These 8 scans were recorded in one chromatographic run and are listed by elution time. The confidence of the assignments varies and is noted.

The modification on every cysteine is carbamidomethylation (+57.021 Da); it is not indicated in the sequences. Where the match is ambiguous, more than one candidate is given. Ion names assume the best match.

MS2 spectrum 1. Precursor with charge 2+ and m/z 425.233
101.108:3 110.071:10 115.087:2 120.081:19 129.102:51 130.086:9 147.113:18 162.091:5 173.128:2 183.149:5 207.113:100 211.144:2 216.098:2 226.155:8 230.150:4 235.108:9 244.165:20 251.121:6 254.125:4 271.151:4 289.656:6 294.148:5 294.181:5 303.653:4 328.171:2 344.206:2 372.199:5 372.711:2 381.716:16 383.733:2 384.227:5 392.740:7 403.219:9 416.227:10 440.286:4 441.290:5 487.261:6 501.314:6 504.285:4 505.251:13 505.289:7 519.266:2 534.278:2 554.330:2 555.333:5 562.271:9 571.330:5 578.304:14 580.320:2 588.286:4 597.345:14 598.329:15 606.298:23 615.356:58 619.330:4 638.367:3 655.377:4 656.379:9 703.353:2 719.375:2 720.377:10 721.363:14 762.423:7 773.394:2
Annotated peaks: 147.113 [y(1) +K], 244.165 [y(2) +P], 501.314 [y(4) +RT], 615.356 [y(5) +N], 762.423 [y(6) +F], 381.716 [y(6)²⁺], 235.108 [b(2) +SF], 505.251 [b(4) +NR], 606.298 [b(5) +T], 303.653 [b(5)²⁺], 703.353 [b(6) +P], 129.102 [y(1)-H2O], 130.086 [y(1)-NH3], 226.155 [y(2)-H2O], 597.345 [y(5)-H2O], 598.329 [y(5)-NH3], 372.711 [y(6)-H2O²⁺], 588.286 [b(5)-H2O], 207.113 [a(2)], 578.304 [a(5)], 416.227 [precursor-H2O²⁺], 271.151 [NR internal], 372.199 [NRT internal], 519.266 [FNRT internal], 101.108 [imm(K)], 120.081 [imm(F)]
ID: SFNRTPK
Confidence in the match: almost certain, 99%

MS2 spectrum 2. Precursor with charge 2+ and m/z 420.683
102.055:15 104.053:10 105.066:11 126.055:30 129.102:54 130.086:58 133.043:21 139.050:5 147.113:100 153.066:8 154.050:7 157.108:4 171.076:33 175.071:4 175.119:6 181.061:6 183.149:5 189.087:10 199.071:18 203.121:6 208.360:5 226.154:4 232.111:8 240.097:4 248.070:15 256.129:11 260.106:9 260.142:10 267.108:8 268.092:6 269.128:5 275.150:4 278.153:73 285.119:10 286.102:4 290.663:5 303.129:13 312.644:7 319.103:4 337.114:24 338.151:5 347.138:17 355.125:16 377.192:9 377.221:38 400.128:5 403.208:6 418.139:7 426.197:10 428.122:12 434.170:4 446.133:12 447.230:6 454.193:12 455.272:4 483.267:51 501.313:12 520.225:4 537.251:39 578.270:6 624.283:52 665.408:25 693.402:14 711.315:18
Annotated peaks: 147.113 [y(1) +K], 278.153 [y(2) +M], 377.221 [y(3) +V], 537.251 [y(4) +C], 269.128 [y(4)²⁺], 624.283 [y(5) +S], 312.644 [y(5)²⁺], 711.315 [y(6) +S], 129.102 [y(1)-H2O], 130.086 [y(1)-NH3], 260.142 [y(2)-H2O], 520.225 [y(4)-NH3], 199.071 [b(2)-H2O], 286.102 [b(3)-H2O], 446.133 [b(4)-H2O], 102.055 [a(1)], 189.087 [a(2)], 175.071 [SS internal], 232.111 [CV-CO internal], 248.070 [SC internal], 260.106 [CV internal], 347.138 [SCV internal], 434.170 [SSCV internal], 104.053 [imm(M)], 133.043 [imm(C(cam))]
ID: ESSCVMK
Confidence in the match: almost certain, 99%

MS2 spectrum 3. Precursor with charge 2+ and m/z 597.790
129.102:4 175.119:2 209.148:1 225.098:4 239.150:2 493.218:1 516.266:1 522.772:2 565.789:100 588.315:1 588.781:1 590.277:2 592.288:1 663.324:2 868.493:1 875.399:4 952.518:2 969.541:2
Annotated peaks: 175.119 [y(1) +R], 493.218 [y(4) +GCT], 592.288 [y(5) +V], 663.324 [y(6) +A], 875.399 [y(8)-CH4SO], 239.150 [b(2)-NH3], 565.789 [precursor-CH4SO²⁺], 588.781 [precursor-H2O²⁺]
ID: VRM(+15.99)EAVGCTR
Confidence in the match: more likely than not, 75%
Other possibilities: M(+15.99)RVEAVGCTR (less likely, 10%)

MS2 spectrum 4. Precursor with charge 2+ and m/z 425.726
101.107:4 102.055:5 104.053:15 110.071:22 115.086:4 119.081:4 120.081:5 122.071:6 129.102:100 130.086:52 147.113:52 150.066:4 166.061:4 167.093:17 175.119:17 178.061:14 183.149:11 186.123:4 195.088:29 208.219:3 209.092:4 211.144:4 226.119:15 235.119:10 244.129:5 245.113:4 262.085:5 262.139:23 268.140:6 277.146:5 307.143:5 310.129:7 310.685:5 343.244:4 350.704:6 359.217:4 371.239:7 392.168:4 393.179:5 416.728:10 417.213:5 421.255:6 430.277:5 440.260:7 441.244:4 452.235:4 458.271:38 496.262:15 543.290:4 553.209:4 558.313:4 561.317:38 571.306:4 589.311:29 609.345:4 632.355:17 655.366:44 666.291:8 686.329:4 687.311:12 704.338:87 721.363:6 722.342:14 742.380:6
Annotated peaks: 147.113 [y(1) +K], 262.139 [y(2) +D], 393.179 [y(3) +M], 371.239 [b(3) +RTL], 458.271 [b(4) +S], 589.311 [b(5) +M], 704.338 [b(6) +D], 129.102 [y(1)-H2O], 130.086 [y(1)-NH3], 244.129 [y(2)-H2O], 245.113 [y(2)-NH3], 440.260 [b(4)-H2O], 441.244 [b(4)-NH3], 571.306 [b(5)-H2O], 686.329 [b(6)-H2O], 687.311 [b(6)-NH3], 343.244 [a(3)], 430.277 [a(4)], 561.317 [a(5)], 417.213 [precursor-NH3²⁺], 101.107 [imm(K)], 104.053 [imm(M)]
ID: RTLSMDK
Confidence in the match: almost certain, 98%

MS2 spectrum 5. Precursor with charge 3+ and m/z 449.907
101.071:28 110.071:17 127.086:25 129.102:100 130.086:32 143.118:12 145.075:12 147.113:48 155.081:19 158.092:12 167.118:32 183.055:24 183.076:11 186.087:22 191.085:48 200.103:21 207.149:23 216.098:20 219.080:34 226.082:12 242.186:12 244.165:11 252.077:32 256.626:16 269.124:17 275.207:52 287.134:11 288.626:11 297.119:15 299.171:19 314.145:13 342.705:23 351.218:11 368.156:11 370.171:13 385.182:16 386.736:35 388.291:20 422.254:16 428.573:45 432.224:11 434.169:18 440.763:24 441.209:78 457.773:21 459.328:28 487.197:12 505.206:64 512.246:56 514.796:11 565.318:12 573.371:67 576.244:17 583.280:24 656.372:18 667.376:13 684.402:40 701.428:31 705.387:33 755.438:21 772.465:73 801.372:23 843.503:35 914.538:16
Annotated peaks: 147.113 [y(1) +K], 275.207 [y(2) +K], 388.291 [y(3) +I], 459.328 [y(4) +A], 573.371 [y(5) +N], 701.428 [y(6) +Q], 351.218 [y(6)²⁺], 772.465 [y(7) +A], 386.736 [y(7)²⁺], 843.503 [y(8) +A], 422.254 [y(8)²⁺], 914.538 [y(9) +A], 457.773 [y(9)²⁺], 514.796 [y(10)²⁺ +N], 565.318 [y(11)²⁺ +T], 219.080 [b(2) +M(+15.99)A], 434.169 [b(4) +TN], 505.206 [b(5) +A], 576.244 [b(6) +A], 129.102 [y(1)-H2O], 130.086 [y(1)-NH3], 684.402 [y(6)-NH3], 342.705 [y(6)-NH3²⁺], 755.438 [y(7)-NH3], 155.081 [b(2)-CH4SO], 370.171 [b(4)-CH4SO], 441.209 [b(5)-CH4SO], 487.197 [b(5)-H2O], 512.246 [b(6)-CH4SO], 583.280 [b(7)-CH4SO], 191.085 [a(2)], 428.573 [precursor-CH4SO³⁺], 158.092 [NA-CO internal], 186.087 [NA internal], 200.103 [AQ internal], 216.098 [TN internal], 242.186 [IK internal], 269.124 [ATN-H2O internal], 287.134 [ATN internal], 299.171 [NAI internal], 314.145 [AQN internal], 385.182 [AAQN internal], 101.071 [imm(Q)]
ID: M(+15.99)ATNAAAQNAIKK
Confidence in the match: almost certain, 99%

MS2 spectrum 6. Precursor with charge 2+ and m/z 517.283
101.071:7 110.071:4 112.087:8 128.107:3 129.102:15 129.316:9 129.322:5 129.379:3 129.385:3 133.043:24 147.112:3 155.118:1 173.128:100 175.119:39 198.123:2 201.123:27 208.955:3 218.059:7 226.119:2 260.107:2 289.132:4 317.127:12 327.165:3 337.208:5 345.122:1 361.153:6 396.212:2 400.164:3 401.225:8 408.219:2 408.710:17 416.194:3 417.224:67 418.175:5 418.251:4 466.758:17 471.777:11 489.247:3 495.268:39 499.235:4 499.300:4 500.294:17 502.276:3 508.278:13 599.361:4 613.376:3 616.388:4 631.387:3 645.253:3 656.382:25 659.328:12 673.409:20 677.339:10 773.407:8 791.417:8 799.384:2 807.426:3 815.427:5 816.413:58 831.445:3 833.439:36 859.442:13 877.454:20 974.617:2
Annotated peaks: 175.119 [y(1) +R], 418.251 [y(3) +SR], 616.388 [y(5) +VV], 673.409 [y(6) +G], 337.208 [y(6)²⁺], 833.439 [y(7) +C], 417.224 [y(7)²⁺], 466.758 [y(8)²⁺ +V], 201.123 [b(2) +TV], 361.153 [b(3) +C], 418.175 [b(4) +G], 859.442 [b(8)], 401.225 [y(3)-NH3], 500.294 [y(4)-NH3], 599.361 [y(5)-NH3], 656.382 [y(6)-NH3], 815.427 [y(7)-H2O], 816.413 [y(7)-NH3], 408.219 [y(7)-H2O²⁺], 408.710 [y(7)-NH3²⁺], 400.164 [b(4)-H2O], 499.235 [b(5)-H2O], 173.128 [a(2)], 831.445 [a(8)], 508.278 [precursor-H2O²⁺], 218.059 [CG internal], 260.107 [VC internal], 317.127 [VCG internal], 416.194 [VCGV internal], 112.087 [imm(R-NH3)], 133.043 [imm(C(cam))]
ID: TVCGVVSRR
Confidence in the match: almost certain, 99%

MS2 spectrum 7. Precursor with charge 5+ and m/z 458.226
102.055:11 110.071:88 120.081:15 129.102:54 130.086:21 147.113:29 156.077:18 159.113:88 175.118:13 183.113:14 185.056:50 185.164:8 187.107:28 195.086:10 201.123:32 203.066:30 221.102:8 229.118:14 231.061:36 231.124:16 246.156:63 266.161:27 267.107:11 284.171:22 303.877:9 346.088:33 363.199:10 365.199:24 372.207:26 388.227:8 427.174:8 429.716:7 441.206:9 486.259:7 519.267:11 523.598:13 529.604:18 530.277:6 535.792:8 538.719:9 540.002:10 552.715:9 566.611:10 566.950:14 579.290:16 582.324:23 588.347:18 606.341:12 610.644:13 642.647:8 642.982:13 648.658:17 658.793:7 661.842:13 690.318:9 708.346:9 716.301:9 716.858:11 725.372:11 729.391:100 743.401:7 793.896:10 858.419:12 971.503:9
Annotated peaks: 147.113 [y(1) +K], 284.171 [y(2) +H], 606.341 [y(5) +GHK], 743.401 [y(6) +H], 372.207 [y(6)²⁺], 858.419 [y(7) +D], 429.716 [y(7)²⁺], 971.503 [y(8) +L], 486.259 [y(8)²⁺], 535.792 [y(9)²⁺ +V], 725.372 [y(13)²⁺], 793.896 [y(14)²⁺ +H], 529.604 [y(14)³⁺], 648.658 [y(17)³⁺ +DLE], 229.118 [b(2) +LD], 658.793 [b(12)²⁺], 129.102 [y(1)-H2O], 130.086 [y(1)-NH3], 266.161 [y(2)-H2O], 716.858 [y(13)-NH3²⁺], 201.123 [a(2)], 346.088 [DDD internal], 102.055 [imm(E)], 110.071 [imm(H)]
ID: LDDDLEHQGGHVLDHGHKHK
Confidence in the match: almost certain, 99%

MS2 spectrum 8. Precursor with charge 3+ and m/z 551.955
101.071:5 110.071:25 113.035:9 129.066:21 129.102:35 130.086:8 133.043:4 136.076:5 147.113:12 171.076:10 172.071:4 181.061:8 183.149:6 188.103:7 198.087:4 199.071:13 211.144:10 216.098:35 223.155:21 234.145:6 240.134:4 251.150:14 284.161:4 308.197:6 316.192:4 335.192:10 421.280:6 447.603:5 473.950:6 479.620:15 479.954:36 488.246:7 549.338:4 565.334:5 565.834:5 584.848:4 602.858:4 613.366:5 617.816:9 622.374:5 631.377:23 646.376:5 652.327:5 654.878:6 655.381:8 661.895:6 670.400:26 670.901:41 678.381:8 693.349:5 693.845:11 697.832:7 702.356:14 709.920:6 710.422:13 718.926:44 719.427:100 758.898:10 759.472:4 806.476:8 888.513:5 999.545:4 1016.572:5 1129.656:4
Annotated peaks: 147.113 [y(1) +K], 702.356 [y(11)²⁺], 758.898 [y(12)²⁺ +I], 251.150 [b(2) +HI], 617.816 [b(10)²⁺], 697.832 [b(11)²⁺ +C], 129.102 [y(1)-H2O], 130.086 [y(1)-NH3], 693.349 [y(11)-H2O²⁺], 693.845 [y(11)-NH3²⁺], 488.246 [b(8)-H2O²⁺], 223.155 [a(2)], 101.071 [imm(Q)], 110.071 [imm(H)], 133.043 [imm(C(cam))]
ID: HIQQTNDRLQCIK
Confidence in the match: highly likely, 90%

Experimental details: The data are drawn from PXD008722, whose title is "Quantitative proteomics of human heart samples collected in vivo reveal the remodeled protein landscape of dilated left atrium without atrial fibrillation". Organism: Homo sapiens. Experimental condition: material: right atrium biopsy; clinical group: mitral valve regurgitation; fraction: 6. Digest: trypsin. Instrument used: Q Exactive. Fragmentation used: HCD.